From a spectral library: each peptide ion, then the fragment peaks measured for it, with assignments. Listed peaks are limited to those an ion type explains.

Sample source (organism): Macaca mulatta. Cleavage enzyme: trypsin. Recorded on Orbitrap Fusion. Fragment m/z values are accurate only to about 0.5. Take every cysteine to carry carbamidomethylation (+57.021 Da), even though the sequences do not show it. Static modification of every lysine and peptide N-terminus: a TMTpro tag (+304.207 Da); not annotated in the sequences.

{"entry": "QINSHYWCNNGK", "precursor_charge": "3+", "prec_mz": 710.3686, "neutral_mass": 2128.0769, "x": [442.78,451.36,508.35,524.32,617.37,622.41,660.38,697.42,704.62,736.47,747.46,754.44,811.45,849.18,884.60,896.49,897.51,1082.59,1083.61], "RelativeIntensity": [300,189,397,1000,563,289,186,389,563,426,326,388,212,205,315,526,214,549,250], "assignment": ["b5(2+)","y1","y2","b6(2+)","b7(2+)","y3","b3","b8(2+)","p-18(3+)","y4","b4","b9(2+)","b10(2+)","y11(2+)","b5","y5","y5 isotope","y6","y6 isotope"]}
Confidence: secure